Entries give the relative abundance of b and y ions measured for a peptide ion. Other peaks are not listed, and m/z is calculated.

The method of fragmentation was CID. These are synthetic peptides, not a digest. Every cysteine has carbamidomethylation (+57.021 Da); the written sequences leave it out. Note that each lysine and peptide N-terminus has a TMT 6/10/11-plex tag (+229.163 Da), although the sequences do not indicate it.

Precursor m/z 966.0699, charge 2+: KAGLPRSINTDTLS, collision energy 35
- 584.882/1 (b7^2)
- 587.428/8 (b1)
- 658.465/4 (b2)
- 698.445/3 (b9^2)
- 715.487/3 (b3)
- 748.969/3 (b10^2)
- 806.483/100 (b11^2)
- 828.571/8 (b4)
- 857.007/18 (b12^2)
- 913.549/29 (b13^2)
- 925.624/2 (b5)
- 1103.569/7 (y10)
- 1273.675/3 (y12)
- 1344.712/7 (y13)

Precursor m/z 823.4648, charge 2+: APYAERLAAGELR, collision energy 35
- 288.203/45 (y2)
- 301.207/26 (b1)
- 398.260/1 (b2)
- 443.267/2 (y8^2)
- 459.256/2 (b6^2)
- 474.267/4 (y4)
- 515.798/1 (b7^2)
- 543.307/4 (y10^2)
- 545.304/4 (y5)
- 551.316/2 (b8^2)
- 561.323/6 (b3)
- 586.835/3 (b9^2)
- 615.346/4 (b10^2)
- 616.341/8 (y6)
- 624.838/2 (y11^2)
- 632.361/10 (b4)
- 673.365/32 (y12^2)
- 679.867/30 (b11^2)
- 729.425/24 (y7)
- 736.409/31 (b12^2)
- 761.403/34 (b5)
- 885.526/18 (y8)
- 917.504/9 (b6)
- 1014.569/3 (y9)
- 1030.588/4 (b7)
- 1085.606/4 (y10)
- 1101.625/5 (b8)
- 1172.662/6 (b9)
- 1229.684/10 (b10)
- 1345.722/11 (y12)
- 1358.727/100 (b11)
- 1471.811/22 (b12)

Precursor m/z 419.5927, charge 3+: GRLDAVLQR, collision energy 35
- 175.119/7 (y1)
- 222.150/4 (b2^2)
- 287.192/10 (b1)
- 303.178/3 (y2)
- 336.206/100 (b4^2)
- 371.724/7 (b5^2)
- 407.743/4 (y7^2)
- 416.262/1 (y3)
- 477.800/18 (b7^2)
- 515.330/9 (y4)
- 541.830/26 (b8^2)
- 586.367/37 (y5)